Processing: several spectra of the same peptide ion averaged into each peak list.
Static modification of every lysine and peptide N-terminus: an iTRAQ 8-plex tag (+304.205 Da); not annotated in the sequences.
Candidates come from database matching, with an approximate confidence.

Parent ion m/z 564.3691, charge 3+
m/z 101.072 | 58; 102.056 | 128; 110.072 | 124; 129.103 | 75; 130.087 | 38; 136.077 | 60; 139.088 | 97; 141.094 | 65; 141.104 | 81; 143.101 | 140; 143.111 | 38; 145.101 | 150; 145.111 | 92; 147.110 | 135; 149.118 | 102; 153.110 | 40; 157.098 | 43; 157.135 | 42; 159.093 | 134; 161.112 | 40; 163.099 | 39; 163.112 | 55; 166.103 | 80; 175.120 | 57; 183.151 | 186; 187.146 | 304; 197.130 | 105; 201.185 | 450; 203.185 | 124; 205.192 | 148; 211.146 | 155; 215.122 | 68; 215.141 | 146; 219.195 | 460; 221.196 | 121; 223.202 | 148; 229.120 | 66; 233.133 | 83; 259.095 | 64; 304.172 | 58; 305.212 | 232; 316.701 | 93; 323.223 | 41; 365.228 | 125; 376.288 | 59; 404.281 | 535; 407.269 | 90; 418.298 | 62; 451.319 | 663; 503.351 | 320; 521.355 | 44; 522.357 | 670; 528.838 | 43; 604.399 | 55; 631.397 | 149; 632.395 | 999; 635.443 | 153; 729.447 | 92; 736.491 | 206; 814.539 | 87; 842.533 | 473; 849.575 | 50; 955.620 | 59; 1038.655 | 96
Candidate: VVEPLITLAK
Match probability: 0.99
Other possibilities: -
Backbone bonds with an ion: 9 of 9 | Protein: Large ribosomal subunit protein bL17 (rplQ, P0AG44) | Species: Escherichia coli | Residues whose order the peaks leave open: none
Annotated peaks: 102.06 (immonium E), 183.15 (int. PL-CO), 187.15 (int. IT-CO), 197.13 (int. IT-H2O), 211.15 (int. PL), 215.14 (int. IT), 229.12 (int. VE), 305.21 (cleaved tag), 376.29 (a1), 404.28 (b1), 451.32 (y1), 503.35 (b2), 521.36 (y7-H2O++), 522.36 (y2), 604.40 (a3), 632.40 (b3), 635.44 (y3), 729.45 (b4), 736.49 (y4), 814.54 (a5), 842.53 (b5), 849.58 (y5), 955.62 (b6), 1038.66 (b7-H2O)

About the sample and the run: In terms of species, the sample is from Escherichia coli. Fragmentation mode: HCD.